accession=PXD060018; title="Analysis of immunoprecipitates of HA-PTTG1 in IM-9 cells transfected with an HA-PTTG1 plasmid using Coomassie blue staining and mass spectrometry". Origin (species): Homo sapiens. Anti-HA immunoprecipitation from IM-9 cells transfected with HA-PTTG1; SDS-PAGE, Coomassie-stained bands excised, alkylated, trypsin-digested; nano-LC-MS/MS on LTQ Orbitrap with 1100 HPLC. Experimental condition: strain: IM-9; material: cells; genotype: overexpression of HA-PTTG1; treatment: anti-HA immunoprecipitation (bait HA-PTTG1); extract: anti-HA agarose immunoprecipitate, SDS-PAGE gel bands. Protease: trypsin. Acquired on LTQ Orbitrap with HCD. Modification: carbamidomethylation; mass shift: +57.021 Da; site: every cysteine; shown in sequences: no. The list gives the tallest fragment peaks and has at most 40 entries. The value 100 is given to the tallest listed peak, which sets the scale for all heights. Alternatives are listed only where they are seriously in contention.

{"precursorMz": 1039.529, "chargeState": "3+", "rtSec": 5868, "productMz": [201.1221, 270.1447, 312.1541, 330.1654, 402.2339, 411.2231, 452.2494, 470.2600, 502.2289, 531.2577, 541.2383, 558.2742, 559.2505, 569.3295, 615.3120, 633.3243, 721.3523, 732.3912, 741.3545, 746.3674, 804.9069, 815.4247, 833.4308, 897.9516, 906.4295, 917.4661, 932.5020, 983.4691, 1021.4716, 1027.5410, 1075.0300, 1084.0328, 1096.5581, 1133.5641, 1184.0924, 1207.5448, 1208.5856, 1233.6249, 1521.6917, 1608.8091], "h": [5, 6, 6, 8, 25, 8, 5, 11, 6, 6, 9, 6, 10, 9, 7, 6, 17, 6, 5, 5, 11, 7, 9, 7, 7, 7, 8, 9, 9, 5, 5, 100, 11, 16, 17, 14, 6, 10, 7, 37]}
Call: YSLSSLVTVPSSTWPSQTVICNVAHPASK
Estimated confidence: probable
Theoretical neutral mass: 3115.5648 Da | Share of listed intensity explained: 62%
Assignments: 201.1221: int. SL | 402.2339: y4 | 559.2505: int. PSSTW | 633.3243: b6-H2O | 732.3912: b7-H2O | 804.9069: y15^2 | 833.4308: b8-H2O | 897.9516: y16^2 | 932.5020: b9-H2O | 983.4691: y9 | 1075.0300: y20-H2O^2 | 1084.0328: y20^2 | 1096.5581: y10 | 1133.5641: y21^2 | 1184.0924: y22^2 | 1233.6249: y23^2 | 1608.8091: y15